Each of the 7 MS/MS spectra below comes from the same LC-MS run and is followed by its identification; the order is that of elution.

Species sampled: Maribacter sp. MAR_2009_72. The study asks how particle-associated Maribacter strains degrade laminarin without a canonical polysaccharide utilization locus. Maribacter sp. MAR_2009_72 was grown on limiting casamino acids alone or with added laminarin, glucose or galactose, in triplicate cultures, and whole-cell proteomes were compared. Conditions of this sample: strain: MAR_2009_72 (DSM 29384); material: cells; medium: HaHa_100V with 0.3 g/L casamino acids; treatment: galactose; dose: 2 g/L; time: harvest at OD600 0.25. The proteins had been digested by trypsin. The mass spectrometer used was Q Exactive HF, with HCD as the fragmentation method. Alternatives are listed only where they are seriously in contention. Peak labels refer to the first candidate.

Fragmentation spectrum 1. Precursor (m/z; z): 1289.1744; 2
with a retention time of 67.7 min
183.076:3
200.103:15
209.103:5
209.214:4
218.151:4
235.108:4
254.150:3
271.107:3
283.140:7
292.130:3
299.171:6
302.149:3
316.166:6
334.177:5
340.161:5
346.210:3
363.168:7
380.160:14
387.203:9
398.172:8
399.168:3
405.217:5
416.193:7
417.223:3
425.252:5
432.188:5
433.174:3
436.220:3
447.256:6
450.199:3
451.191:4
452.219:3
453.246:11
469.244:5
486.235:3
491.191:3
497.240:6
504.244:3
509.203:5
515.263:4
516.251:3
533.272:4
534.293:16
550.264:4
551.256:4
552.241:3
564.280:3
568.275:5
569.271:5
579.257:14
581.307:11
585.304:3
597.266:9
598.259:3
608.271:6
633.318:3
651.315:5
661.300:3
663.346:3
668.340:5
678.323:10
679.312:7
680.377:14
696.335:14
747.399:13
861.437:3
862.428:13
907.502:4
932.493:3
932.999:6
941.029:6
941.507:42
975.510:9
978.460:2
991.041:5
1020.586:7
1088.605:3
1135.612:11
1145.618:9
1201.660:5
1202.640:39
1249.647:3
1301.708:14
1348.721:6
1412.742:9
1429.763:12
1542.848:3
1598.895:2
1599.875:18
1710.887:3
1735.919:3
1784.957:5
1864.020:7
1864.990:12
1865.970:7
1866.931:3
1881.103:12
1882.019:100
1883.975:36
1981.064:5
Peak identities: 218.15 (y2 +AK) | 346.21 (y3 +Q) | 447.26 (y4 +T) | 534.29 (y5 +S) | 747.40 (y7 +NV) | 862.43 (y8 +N(deam)) | 975.51 (y9 +I) | 1088.61 (y10 +L) | 1145.62 (y11 +G) | 1202.64 (y12 +G) | 1301.71 (y13 +V) | 1429.76 (y14 +Q) | 1542.85 (y15 +I) | 1599.88 (y16 +G) | 1784.96 (y18 +GQ) | 1882.02 (y19 +P) | 941.51 (y19++) | 1981.06 (y20 +V) | 991.04 (y20++) | 200.10 (b2 +AQ) | 363.17 (b3 +Y) | 450.20 (b4 +S) | 597.27 (b5 +F) | 696.34 (b6 +V) | 978.46 (b9 +PGQ) | 1412.74 (y14-NH3) | 1710.89 (y17-NH3) | 1864.99 (y19-NH3) | 932.49 (y19-H2O++) | 933.00 (y19-NH3++) | 183.08 (b2-NH3) | 432.19 (b4-H2O) | 433.17 (b4-NH3) | 579.26 (b5-H2O) | 678.32 (b6-H2O) | 679.31 (b6-NH3) | 569.27 (a5) | 668.34 (a6) | 235.11 (int(SF)) | 254.15 (int(VPG)) | 283.14 (int(PGQ)) | 292.13 (int(QY)) | 299.17 (int(QGI)) | 316.17 (int(SFV-H2O)) | 334.18 (int(SFV)) | 340.16 (int(PGQG)) | 380.16 (int(YSF-H2O)) | 398.17 (int(YSF)) | 453.25 (int(PGQGI)) | 497.24 (int(YSFV)) | 581.31 (int(PGQGIQ))
Best hit: AQYSFVPGQGIQVGGLIN(deam)NVSTQAK (very high, 98%)
Mods: deamidation on N18 | Monoisotopic mass: 2576.3235 Da | Precursor error: +4.2 ppm

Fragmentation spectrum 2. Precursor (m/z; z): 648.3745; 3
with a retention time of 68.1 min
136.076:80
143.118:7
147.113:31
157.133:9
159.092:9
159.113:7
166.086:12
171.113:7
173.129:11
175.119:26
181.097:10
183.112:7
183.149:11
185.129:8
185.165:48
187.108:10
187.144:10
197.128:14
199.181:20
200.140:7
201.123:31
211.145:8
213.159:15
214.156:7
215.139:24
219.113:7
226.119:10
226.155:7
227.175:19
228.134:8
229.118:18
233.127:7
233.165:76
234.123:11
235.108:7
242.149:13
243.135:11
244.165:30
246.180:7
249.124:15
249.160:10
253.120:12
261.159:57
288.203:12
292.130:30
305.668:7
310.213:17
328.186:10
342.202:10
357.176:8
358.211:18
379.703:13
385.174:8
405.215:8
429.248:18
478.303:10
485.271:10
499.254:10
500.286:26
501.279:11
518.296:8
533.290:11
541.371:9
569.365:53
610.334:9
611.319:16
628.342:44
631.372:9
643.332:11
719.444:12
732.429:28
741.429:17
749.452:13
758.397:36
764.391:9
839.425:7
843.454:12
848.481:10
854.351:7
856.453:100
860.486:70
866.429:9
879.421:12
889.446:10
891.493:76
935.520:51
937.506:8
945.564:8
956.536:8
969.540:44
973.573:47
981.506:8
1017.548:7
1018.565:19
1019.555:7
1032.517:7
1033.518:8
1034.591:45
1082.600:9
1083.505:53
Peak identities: 147.11 (y1 +K) | 244.17 (y2 +P) | 358.21 (y3 +N) | 429.25 (y4 +A) | 500.29 (y5 +A) | 628.34 (y6 +Q) | 741.43 (y7 +L) | 856.45 (y8 +D) | 969.54 (y9 +L) | 485.27 (y9++) | 569.37 (b5) | 732.43 (b6 +Y) | 860.49 (b7 +Q) | 973.57 (b8 +I) | 226.16 (y2-H2O) | 611.32 (y6-NH3) | 839.43 (y8-NH3) | 843.45 (b7-NH3) | 956.54 (b8-NH3) | 541.37 (a5) | 328.19 (int(DLV)) | 342.20 (int(LDL)) | 357.18 (int(DLQ)) | 405.22 (int(YQI)) | 518.30 (int(YQIL)) | 136.08 (immonium Y)
Best hit: KLDLVYQILDLQAANPK as its M+1 isotope (very high, 99%)
Mods: none | Monoisotopic mass: 1941.0935 Da

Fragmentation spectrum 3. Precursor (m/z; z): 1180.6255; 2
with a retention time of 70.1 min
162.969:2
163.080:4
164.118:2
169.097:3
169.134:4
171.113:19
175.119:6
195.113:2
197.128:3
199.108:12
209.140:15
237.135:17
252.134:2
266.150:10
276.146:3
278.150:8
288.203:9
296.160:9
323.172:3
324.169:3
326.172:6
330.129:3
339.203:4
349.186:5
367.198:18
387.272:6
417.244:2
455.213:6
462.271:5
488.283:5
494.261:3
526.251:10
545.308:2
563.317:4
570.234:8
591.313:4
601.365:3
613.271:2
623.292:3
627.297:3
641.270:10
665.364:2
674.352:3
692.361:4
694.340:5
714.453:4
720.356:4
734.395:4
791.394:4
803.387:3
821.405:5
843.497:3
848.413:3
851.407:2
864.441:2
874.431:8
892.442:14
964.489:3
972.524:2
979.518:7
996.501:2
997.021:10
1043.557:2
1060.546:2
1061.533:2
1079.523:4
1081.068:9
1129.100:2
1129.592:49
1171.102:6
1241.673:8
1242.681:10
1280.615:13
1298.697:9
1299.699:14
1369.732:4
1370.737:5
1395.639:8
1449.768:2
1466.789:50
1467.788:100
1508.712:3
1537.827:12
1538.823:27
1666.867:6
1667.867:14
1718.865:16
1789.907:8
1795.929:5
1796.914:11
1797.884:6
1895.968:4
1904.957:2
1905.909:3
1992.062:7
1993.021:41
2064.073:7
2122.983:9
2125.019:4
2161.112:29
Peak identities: 175.12 (y1 +R) | 288.20 (y2 +I) | 417.24 (y3 +E) | 488.28 (y4 +A) | 601.37 (y5 +L) | 714.45 (y6 +L) | 843.50 (y7 +E) | 972.52 (y8 +E) | 1241.67 (y11 +PTA) | 1298.70 (y12 +G) | 1369.73 (y13 +A) | 1466.79 (y14 +P) | 1537.83 (y15 +A) | 1666.87 (y16 +E) | 1795.93 (y17 +E) | 1129.10 (y22++) | 199.11 (b2 +TP) | 296.16 (b3 +P) | 367.20 (b4 +A) | 563.32 (b6 +PV) | 692.36 (b7 +E) | 821.41 (b8 +E) | 892.44 (b9 +A) | 1060.55 (b11 +PA) | 1449.77 (y14-NH3) | 278.15 (b3-H2O) | 349.19 (b4-H2O) | 545.31 (b6-H2O) | 674.35 (b7-H2O) | 803.39 (b8-H2O) | 874.43 (b9-H2O) | 171.11 (a2) | 339.20 (a4) | 864.44 (a9) | 1171.10 (prec-NH3++) | 266.15 (int(PPA)) | 323.17 (int(PAGP)) | 326.17 (int(PVE)) | 330.13 (int(EEA)) | 455.21 (int(PVEE)) | 462.27 (int(PPAPV)) | 494.26 (int(PAPVE)) | 526.25 (int(PVEEA)) | 591.31 (int(PPAPVE)) | 1129.59 (y22++ M+1) | 1242.68 (y11 M+1) | 1299.70 (y12 M+1) | 1370.74 (y13 M+1) | 1467.79 (y14 M+1) | 1538.82 (y15 M+1) | 1667.87 (y16 M+1)
Best hit: TPPAPVEEAPAGPTAEELLAEIR as its M+2 isotope (very high, 99%)
Mods: none | Monoisotopic mass: 2357.2115 Da

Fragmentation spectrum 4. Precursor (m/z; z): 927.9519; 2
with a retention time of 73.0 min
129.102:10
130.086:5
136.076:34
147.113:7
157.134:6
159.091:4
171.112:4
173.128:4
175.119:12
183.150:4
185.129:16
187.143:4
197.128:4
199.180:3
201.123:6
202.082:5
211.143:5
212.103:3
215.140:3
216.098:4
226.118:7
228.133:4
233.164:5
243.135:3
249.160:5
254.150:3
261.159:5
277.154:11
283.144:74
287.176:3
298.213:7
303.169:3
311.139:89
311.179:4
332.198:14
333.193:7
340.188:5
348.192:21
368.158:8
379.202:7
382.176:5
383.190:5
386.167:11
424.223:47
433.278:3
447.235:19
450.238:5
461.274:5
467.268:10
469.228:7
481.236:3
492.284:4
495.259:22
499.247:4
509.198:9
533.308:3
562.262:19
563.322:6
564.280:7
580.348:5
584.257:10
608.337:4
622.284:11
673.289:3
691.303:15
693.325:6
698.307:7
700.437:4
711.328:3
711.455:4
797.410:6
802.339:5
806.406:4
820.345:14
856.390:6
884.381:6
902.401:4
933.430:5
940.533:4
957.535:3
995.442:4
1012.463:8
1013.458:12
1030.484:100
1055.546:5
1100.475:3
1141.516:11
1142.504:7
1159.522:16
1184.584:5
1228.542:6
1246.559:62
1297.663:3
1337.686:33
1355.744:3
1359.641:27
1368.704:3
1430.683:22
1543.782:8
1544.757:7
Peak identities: 147.11 (y1 +K) | 333.19 (y2 +W) | 447.24 (y3 +N) | 562.26 (y4 +D) | 691.30 (y5 +E) | 820.35 (y6 +E) | 933.43 (y7 +L) | 1030.48 (y8 +P) | 1159.52 (y9 +E) | 1246.56 (y10 +S) | 1359.64 (y11 +L) | 1430.68 (y12 +A) | 311.14 (b2 +FY) | 424.22 (b3 +L) | 495.26 (b4 +A) | 129.10 (y1-H2O) | 130.09 (y1-NH3) | 673.29 (y5-H2O) | 802.34 (y6-H2O) | 1013.46 (y8-NH3) | 1141.52 (y9-H2O) | 1142.50 (y9-NH3) | 1228.54 (y10-H2O) | 806.41 (b7-H2O) | 283.14 (a2) | 467.27 (a4) | 157.13 (int(LA-CO)) | 173.13 (int(LS-CO)) | 183.15 (int(PL-CO)) | 185.13 (int(LA)) | 201.12 (int(LS)) | 211.14 (int(PL)) | 215.14 (int(LE-CO)) | 243.14 (int(LE)) | 249.16 (int(YL-CO)) | 277.15 (int(YL)) | 298.21 (int(LAL)) | 340.19 (int(EPL)) | 348.19 (int(YLA)) | 461.27 (int(YLAL)) | 469.23 (int(EPLE)) | 584.26 (int(PLEED)) | 136.08 (immonium Y) | 159.09 (immonium W)
Best hit: FYLALSEPLEEDNWK as its M+1 isotope (very high, 99%)
Mods: none | Monoisotopic mass: 1852.8883 Da

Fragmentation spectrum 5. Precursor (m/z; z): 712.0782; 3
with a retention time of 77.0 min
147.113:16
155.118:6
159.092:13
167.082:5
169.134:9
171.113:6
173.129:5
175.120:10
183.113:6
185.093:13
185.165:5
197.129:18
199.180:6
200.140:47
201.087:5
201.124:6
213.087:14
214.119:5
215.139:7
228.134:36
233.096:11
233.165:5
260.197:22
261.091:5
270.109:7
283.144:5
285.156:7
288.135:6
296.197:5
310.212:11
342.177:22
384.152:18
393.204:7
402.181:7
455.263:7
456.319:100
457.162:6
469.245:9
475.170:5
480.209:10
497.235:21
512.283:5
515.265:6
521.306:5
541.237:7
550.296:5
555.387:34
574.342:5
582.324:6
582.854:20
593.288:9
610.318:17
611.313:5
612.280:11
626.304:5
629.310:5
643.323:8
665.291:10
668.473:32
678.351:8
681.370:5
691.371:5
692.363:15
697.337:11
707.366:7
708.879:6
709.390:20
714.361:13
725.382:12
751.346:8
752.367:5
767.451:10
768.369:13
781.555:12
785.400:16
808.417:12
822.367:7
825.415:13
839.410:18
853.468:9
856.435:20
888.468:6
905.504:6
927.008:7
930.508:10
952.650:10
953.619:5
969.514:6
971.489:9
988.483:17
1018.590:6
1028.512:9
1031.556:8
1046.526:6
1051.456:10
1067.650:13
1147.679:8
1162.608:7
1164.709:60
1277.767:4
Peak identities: 147.11 (y1 +K) | 260.20 (y2 +I) | 456.32 (y4 +PV) | 555.39 (y5 +V) | 668.47 (y6 +I) | 781.56 (y7 +L) | 1067.65 (y10 +DGN) | 1164.71 (y11 +P) | 582.85 (y11++) | 228.13 (b2 +NI) | 342.18 (b3 +N) | 455.26 (b4 +I) | 512.28 (b5 +G) | 643.32 (b6 +M) | 714.36 (b7 +A) | 785.40 (b8 +A) | 856.44 (b9 +A) | 969.51 (b10 +L) | 1147.68 (y11-NH3) | 574.34 (y11-NH3++) | 697.34 (b7-NH3) | 768.37 (b8-NH3) | 839.41 (b9-NH3) | 200.14 (a2) | 169.13 (int(VP-CO)) | 171.11 (int(IG)) | 185.09 (int(PD-CO)) | 197.13 (int(VP)) | 213.09 (int(PD)) | 214.12 (int(AAA)) | 270.11 (int(PDG)) | 285.16 (int(NIG)) | 296.20 (int(VPV)) | 310.21 (int(IVP)) | 384.15 (int(PDGN)) | 497.24 (int(PDGNL)) | 610.32 (int(PDGNLI))
Best hit: NINIGMAAALPDGNLIVPVIK as its M+1 isotope (very high, 99%)
Mods: none | Monoisotopic mass: 2132.2027 Da

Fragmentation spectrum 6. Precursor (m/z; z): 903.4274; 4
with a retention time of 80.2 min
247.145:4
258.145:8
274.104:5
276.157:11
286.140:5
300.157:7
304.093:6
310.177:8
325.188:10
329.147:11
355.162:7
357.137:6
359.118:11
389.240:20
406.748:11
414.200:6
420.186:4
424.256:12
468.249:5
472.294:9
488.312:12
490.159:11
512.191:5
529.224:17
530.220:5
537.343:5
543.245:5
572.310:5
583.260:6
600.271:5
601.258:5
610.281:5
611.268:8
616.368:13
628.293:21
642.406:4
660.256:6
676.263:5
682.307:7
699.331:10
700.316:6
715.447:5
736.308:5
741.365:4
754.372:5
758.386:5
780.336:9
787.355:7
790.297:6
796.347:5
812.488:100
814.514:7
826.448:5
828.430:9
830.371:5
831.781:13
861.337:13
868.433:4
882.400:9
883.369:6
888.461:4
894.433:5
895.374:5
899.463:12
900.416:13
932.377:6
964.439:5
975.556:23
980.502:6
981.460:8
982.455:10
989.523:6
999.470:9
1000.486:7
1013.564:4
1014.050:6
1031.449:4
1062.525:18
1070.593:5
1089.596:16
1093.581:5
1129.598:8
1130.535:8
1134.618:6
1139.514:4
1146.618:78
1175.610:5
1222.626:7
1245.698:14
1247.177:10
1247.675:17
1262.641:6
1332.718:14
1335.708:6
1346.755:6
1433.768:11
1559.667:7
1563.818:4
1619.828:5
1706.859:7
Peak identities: 276.16 (y2 +EK) | 389.24 (y3 +I) | 488.31 (y4 +V) | 616.37 (y5 +Q) | 812.49 (y7 +PV) | 406.75 (y7++) | 975.56 (y8 +Y) | 1089.60 (y9 +N) | 1146.62 (y10 +G) | 1245.70 (y11 +V) | 1332.72 (y12 +S) | 1433.77 (y13 +T) | 1619.83 (y15 +GE) | 1706.86 (y16 +S) | 300.16 (b3 +AEV) | 414.20 (b4 +N) | 529.22 (b5 +D) | 628.29 (b6 +V) | 699.33 (b7 +A) | 900.42 (b9 +NS) | 999.47 (b10 +V) | 1559.67 (b16) | 258.15 (y2-H2O) | 1129.60 (y10-NH3) | 610.28 (b6-H2O) | 611.27 (b6-NH3) | 682.31 (b7-NH3) | 796.35 (b8-NH3) | 882.40 (b9-H2O) | 981.46 (b10-H2O) | 982.46 (b10-NH3) | 274.10 (int(SGE)) | 286.14 (int(DVA)) | 325.19 (int(PVQ)) | 329.15 (int(VND)) | 359.12 (int(DGAD)) | 424.26 (int(PVQV)) | 537.34 (int(PVQVI))
Best hit: AEVNDVANSVMDGADAVMLSGETSVGNYPVQVIEK as its M+2 isotope (high, 90%)
Mods: none | Monoisotopic mass: 3607.7022 Da

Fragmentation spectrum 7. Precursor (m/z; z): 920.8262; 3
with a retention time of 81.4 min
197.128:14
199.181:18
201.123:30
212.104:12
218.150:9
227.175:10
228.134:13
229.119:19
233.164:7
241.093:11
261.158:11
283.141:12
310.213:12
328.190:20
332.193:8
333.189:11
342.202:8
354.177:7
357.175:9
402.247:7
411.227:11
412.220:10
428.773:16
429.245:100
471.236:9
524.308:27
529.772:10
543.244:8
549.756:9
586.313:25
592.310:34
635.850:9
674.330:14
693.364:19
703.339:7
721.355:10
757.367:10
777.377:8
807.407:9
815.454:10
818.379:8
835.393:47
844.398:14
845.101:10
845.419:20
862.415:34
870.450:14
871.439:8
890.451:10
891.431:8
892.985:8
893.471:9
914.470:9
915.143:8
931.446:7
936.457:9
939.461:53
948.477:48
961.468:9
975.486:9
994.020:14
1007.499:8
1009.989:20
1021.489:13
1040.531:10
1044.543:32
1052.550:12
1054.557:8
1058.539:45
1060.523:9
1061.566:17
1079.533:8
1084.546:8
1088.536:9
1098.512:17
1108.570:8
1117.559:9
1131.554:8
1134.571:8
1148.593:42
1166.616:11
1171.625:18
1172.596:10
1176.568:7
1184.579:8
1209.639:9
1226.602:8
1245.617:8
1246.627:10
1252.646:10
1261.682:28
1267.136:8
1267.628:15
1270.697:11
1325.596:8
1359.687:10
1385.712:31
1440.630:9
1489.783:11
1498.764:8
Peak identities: 218.15 (y2 +AK) | 332.19 (y3 +N) | 429.25 (y4 +P) | 592.31 (y5 +Y) | 721.36 (y6 +E) | 835.39 (y7 +N) | 948.48 (y8 +L) | 1061.57 (y9 +I) | 1148.59 (y10 +S) | 1261.68 (y11 +I) | 1489.78 (y13 +DI) | 674.33 (b6) | 862.42 (b8 +ST) | 1058.54 (b10 +PV) | 529.77 (b10++) | 1171.63 (b11 +L) | 586.31 (b11++) | 1270.70 (b12 +V) | 635.85 (b12++) | 1385.71 (b13 +D) | 693.36 (b13++) | 201.12 (y2-NH3) | 412.22 (y4-NH3) | 703.34 (y6-H2O) | 818.38 (y7-NH3) | 931.45 (y8-NH3) | 1044.54 (y9-NH3) | 1131.55 (y10-NH3) | 844.40 (b8-H2O) | 471.24 (b9-H2O++) | 1040.53 (b10-H2O) | 197.13 (int(PV)) | 199.18 (int(II-CO)) | 212.10 (int(PN)) | 227.18 (int(II)) | 228.13 (int(LN)) | 229.12 (int(DI)) | 283.14 (int(PNA)) | 310.21 (int(PVL)) | 342.20 (int(DII)) | 357.18 (int(LNE)) | 524.31 (int(PVLVD))
Best hit: STLKDESTPVLVDIISILNEYPNAK as its M+1 isotope (very high, 99%)
Mods: none | Monoisotopic mass: 2758.4640 Da